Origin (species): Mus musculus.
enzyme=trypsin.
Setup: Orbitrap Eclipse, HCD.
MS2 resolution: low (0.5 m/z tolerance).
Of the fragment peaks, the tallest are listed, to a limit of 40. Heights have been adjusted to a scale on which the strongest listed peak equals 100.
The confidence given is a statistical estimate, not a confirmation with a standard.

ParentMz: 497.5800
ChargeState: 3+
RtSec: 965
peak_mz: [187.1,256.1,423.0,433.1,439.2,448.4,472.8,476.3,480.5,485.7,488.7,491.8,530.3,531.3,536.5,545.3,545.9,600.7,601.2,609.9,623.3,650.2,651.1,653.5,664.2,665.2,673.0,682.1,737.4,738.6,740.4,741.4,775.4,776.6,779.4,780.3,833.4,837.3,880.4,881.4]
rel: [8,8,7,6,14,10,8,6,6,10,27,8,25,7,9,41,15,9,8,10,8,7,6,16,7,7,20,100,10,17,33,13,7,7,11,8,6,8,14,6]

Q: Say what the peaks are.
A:
- 433.1: y4
- 439.2: y8^2+
- 491.8: parent-H2O^3+
- 530.3: y5
- 531.3: y5 isotope
- 536.5: y10-H2O^2+
- 545.3: y10^2+
- 609.9: y11^2+
- 653.5: y12^2+
- 673.0: b14^2+ or y13-H2O^2+
- 682.1: y13^2+
- 740.4: y7
- 741.4: y7 isotope

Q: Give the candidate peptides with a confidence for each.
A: GAGSEPDHPLPQGTK [99%]

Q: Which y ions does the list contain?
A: y4, y5, y7, y8, y10, y11, y12 and y13.

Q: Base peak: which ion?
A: m/z 682.1 = y13^2+; the last 13 residues (GSEPDHPLPQGTK), charge 2+.

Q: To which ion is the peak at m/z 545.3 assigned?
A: m/z 545.3 is y10^2+: the last 10 residues (PDHPLPQGTK), charge 2+.

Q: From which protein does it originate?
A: DNA replication complex GINS protein PSF3 (Gins3, Q9CY94), residues 51 to 65.